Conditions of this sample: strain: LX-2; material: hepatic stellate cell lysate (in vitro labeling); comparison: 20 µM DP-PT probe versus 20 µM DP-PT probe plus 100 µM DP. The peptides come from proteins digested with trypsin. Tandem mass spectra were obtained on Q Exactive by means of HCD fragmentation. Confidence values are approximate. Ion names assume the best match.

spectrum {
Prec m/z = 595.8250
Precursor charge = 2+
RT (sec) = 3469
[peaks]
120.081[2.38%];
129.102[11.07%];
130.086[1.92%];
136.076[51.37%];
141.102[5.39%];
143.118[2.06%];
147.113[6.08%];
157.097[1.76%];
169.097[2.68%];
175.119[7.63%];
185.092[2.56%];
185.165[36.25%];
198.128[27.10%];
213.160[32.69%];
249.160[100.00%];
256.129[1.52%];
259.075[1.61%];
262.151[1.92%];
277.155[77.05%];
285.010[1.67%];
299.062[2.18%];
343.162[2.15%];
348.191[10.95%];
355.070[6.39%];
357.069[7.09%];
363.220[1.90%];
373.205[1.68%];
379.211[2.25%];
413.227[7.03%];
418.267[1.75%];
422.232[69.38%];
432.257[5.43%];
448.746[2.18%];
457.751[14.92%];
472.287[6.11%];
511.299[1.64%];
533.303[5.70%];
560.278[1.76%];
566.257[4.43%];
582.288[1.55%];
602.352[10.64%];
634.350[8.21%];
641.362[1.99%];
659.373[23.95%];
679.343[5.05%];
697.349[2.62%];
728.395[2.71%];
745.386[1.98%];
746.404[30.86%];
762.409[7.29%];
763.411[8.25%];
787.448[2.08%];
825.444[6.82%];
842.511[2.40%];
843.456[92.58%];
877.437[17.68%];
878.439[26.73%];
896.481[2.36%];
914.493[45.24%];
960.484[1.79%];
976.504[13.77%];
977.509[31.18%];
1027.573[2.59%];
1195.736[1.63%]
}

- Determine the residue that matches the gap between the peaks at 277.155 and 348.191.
  The distance between the peaks is 71.036, which fits the residue mass of alanine (A), 71.037.

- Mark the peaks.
  147.113	y1+
418.267	y4+
602.352	y6+
659.373	y7+
746.404	y8+
843.456	y9+
422.232	y9++
914.493	y10+
457.751	y10++
1027.573	y11+
277.155	b2+
348.191	b3+
129.102	y1-H2O+
130.086	y1-NH3+
641.362	y7-H2O+
728.395	y8-H2O+
825.444	y9-H2O+
413.227	y9-H2O++
896.481	y10-H2O+
448.746	y10-H2O++
249.160	a2+
141.102	internal AP-CO
157.097	internal PS-CO
169.097	internal AP
185.092	internal PS
256.129	internal APS
343.162	internal PSGT
136.076	Imm-Y

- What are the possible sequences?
  YLAPSGPSGTLK
Confidence: near certain
Alternatives: n/a

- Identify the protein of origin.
  Fascin (FSCN1, Q16658), residues 230 to 241.

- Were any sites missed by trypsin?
  No.

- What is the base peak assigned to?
  The peak at m/z 249.160 is assigned to a2+, which represents the first 2 residues (YL), charge 1+, minus CO.

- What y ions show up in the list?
  y1, y4, y6, y7, y8, y9, y10 and y11.